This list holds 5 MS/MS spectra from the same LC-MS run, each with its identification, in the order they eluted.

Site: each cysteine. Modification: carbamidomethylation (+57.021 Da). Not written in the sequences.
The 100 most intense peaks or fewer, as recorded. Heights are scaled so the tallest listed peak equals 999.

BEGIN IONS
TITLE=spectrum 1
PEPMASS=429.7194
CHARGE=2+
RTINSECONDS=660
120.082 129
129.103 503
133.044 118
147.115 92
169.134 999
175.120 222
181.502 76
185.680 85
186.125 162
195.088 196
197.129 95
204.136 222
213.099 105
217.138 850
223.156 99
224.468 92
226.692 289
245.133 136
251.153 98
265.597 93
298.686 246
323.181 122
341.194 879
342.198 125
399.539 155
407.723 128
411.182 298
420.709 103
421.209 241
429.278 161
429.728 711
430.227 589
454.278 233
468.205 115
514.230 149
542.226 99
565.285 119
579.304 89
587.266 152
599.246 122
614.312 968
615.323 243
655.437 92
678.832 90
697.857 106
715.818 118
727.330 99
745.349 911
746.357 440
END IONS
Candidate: IMCIHGK
Chance of being right: 99%
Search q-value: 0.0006 | Protein: ATP-dependent RNA helicase DDX55 (DDX55, Q8NHQ9)
Matched peaks: y1 +K 147.115, y2 +G 204.136, y3 +H 341.194, y4 +I 454.278, y5 +C 614.312, y6 +M 745.349, b2 +IM 245.133, y1-H2O 129.103, y2-H2O 186.125, a2 217.138, parent-NH3²⁺ 421.209, internal-HG 195.088, internal-IH-CO 223.156, internal-IH 251.153, internal-CIH 411.182, internal-CIHG 468.205, internal-MCIH 542.226, imm. C(cam) 133.044, y3+i 342.198, y6+i 746.357

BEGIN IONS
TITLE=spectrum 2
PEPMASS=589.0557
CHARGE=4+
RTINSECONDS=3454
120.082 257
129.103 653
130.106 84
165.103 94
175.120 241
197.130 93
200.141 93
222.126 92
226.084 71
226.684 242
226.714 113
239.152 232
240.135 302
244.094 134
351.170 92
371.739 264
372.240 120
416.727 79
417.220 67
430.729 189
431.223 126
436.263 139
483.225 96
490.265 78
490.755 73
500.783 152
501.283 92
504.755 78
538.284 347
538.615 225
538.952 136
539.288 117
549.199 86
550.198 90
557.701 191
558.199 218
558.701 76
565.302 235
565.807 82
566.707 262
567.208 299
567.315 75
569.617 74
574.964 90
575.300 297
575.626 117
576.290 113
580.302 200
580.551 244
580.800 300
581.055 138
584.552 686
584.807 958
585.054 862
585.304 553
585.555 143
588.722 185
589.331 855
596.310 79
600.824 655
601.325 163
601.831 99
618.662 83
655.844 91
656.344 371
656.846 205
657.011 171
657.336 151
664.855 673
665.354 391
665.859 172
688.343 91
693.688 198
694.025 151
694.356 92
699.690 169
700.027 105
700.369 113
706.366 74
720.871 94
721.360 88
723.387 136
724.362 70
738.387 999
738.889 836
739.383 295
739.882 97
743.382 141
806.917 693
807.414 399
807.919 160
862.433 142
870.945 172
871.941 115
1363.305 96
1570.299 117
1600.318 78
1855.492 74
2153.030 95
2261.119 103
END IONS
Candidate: QKENIQHFQAEEEANLLRR
Chance of being right: 99%
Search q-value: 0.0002 | Protein: Serine/threonine-protein kinase TAO1 (TAOK1, Q7L7X3)
Matched peaks: y1 +R 175.120, y6²⁺ 371.739, y7²⁺ +E 436.263, y8²⁺ +E 500.783, y9²⁺ +E 565.302, y10²⁺ +A 600.824, y11²⁺ +Q 664.855, y12²⁺ +F 738.387, y13²⁺ +H 806.917, y13³⁺ 538.284, y14²⁺ +Q 870.945, y15³⁺ +I 618.662, y17³⁺ +EN 699.690, y11-H2O²⁺ 655.844, y11-NH3²⁺ 656.344, y14-NH3²⁺ 862.433, b2-H2O 239.152, b2-NH3 240.135, b4-NH3 483.225, b5-NH3 596.310, b6-H2O 723.387, b6-NH3 724.362, b7-H2O²⁺ 430.729, b8-NH3²⁺ 504.755, parent-H2O⁴⁺ 584.552, parent-NH3⁴⁺ 584.807, internal-EN-H2O 226.084, internal-EN 244.094, imm. F 120.082, y6²⁺+i 372.240, y8²⁺+i 501.283, y13³⁺+i 538.615, y13³⁺+2i 538.952, y13³⁺+3i 539.288, y9²⁺+i 565.807, parent-NH3⁴⁺+i 585.054, parent-NH3⁴⁺+2i 585.304, parent-NH3⁴⁺+3i 585.555, y10²⁺+i 601.325, y10²⁺+2i 601.831, y11-NH3²⁺+i 656.846, y11²⁺+i 665.354, y11²⁺+2i 665.859, y17³⁺+i 700.027, y12²⁺+i 738.889, y13²⁺+i 807.414, y13²⁺+2i 807.919

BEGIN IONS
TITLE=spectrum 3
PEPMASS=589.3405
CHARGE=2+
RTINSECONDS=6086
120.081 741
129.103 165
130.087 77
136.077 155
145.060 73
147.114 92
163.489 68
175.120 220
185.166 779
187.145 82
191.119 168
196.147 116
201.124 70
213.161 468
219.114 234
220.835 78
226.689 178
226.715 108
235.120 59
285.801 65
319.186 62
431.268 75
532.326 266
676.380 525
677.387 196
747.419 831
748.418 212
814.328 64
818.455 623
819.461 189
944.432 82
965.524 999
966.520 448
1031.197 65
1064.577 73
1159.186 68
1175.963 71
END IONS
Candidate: IVFAAGSPFLR
Chance of being right: 99%
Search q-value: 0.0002 | Protein: Zinc finger and BTB domain-containing protein 26 (ZBTB26, Q9HCK0)
Matched peaks: y1 +R 175.120, y4 +PFL 532.326, y6 +GS 676.380, y7 +A 747.419, y8 +A 818.455, y9 +F 965.524, b2 +IV 213.161, b4 +FA 431.268, a2 185.166, internal-GS 145.060, internal-FA-CO 191.119, internal-FA 219.114, imm. F 120.081, y6+i 677.387, y7+i 748.418, y8+i 819.461, y9+i 966.520

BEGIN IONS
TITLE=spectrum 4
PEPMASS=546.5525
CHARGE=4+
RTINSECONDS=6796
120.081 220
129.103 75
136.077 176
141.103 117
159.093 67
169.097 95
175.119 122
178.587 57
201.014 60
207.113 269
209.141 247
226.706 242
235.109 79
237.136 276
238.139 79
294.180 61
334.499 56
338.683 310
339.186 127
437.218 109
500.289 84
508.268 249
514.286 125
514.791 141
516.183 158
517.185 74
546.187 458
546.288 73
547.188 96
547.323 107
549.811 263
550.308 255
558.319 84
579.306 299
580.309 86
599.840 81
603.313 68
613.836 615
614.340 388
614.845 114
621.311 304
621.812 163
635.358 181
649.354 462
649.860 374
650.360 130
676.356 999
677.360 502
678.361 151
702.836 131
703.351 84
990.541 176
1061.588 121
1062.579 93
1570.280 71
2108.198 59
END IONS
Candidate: HVAELLINHAQAPIPAWFR
Chance of being right: 99%
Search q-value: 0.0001 | Protein: Unhealthy ribosome biogenesis protein 2 homolog (URB2, Q14146)
Matched peaks: y1 +R 175.119, y3 +WF 508.268, y4 +A 579.306, y5 +P 676.356, y5²⁺ 338.683, b2 +HV 237.136, b4 +AE 437.218, b9²⁺ 514.286, b10²⁺ +A 549.811, b11²⁺ +Q 613.836, b12²⁺ +A 649.354, a2 209.141, internal-AP-CO 141.103, internal-AP 169.097, imm. F 120.081, imm. W 159.093, b2+i 238.139, y5²⁺+i 339.186, b9²⁺+i 514.791, b10²⁺+i 550.308, y4+i 580.309, b11²⁺+i 614.340, b11²⁺+2i 614.845, b12²⁺+i 649.860, b12²⁺+2i 650.360, y5+i 677.360, y5+2i 678.361

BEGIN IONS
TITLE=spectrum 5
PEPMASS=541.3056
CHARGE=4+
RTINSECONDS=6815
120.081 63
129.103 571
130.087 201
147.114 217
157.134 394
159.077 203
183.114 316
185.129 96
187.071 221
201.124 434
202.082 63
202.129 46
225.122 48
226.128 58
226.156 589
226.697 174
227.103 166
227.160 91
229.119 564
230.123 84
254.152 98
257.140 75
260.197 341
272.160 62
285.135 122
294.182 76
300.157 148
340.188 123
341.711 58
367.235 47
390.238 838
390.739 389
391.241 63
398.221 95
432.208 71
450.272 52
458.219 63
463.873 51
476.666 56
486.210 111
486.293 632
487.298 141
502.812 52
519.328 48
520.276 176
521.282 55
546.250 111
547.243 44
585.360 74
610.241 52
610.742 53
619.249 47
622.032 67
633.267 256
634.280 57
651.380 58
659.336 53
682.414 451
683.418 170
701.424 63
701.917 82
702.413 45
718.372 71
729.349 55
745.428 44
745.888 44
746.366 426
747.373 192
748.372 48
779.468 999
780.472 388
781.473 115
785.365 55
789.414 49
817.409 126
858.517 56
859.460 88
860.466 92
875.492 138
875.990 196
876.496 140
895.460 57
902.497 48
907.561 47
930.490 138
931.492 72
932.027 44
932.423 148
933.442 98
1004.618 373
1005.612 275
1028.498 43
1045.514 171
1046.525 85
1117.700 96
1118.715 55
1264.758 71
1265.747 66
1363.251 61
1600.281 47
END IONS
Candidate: LDALSNFHFIPKPPVPEIK
Chance of being right: 99%
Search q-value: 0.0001 | Protein: U3 small nucleolar ribonucleoprotein protein MPP10 (MPHOSPH10, O00566)
Matched peaks: y1 +K 147.114, y2 +I 260.197, y4 +PE 486.293, y5 +V 585.360, y6 +P 682.414, y6²⁺ 341.711, y7 +P 779.468, y7²⁺ 390.238, y8 +K 907.561, y9 +P 1004.618, y9²⁺ 502.812, y10 +I 1117.700, y11 +F 1264.758, y12²⁺ +H 701.424, y15²⁺ +SNF 875.492, y16²⁺ +L 932.027, b2 +LD 229.119, b3 +A 300.157, b9 1045.514, y1-H2O 129.103, y1-NH3 130.087, b9-NH3 1028.498, a2 201.124, a3 272.160, internal-AL-CO 157.134, internal-DA-CO 159.077, internal-AL 185.129, internal-DA 187.071, internal-SN 202.082, internal-PK 226.156, internal-PE 227.103, internal-FH-CO 257.140, internal-FH 285.135, internal-PPV 294.182, internal-PEI 340.188, internal-HFI 398.221, internal-SNFH 486.210, internal-PKPPV 519.328, internal-PPVPE 520.276, internal-NFHF 546.250, imm. F 120.081, a2+i 202.129, internal-PK+i 227.160, b2+i 230.123, y7²⁺+i 390.739, y7²⁺+2i 391.241, y4+i 487.298, internal-PPVPE+i 521.282, y6+i 683.418, y7+i 780.472, y7+2i 781.473, y15²⁺+i 875.990, y15²⁺+2i 876.496, b9+i 1046.525

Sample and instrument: The sample was taken from Homo sapiens. The study asks how G-quadruplex structures in core promoter DNA influence transcription by identifying nuclear proteins that bind a biotin-labeled G4-forming core promoter DNA. Pull-downs with HEK293T nuclear extract were done with or without the G4-stabilizing ligand TMPyP4 (20 µM). Proteolysis: trypsin. Recorded with HCD fragmentation (instrument: Orbitrap Exploris 480).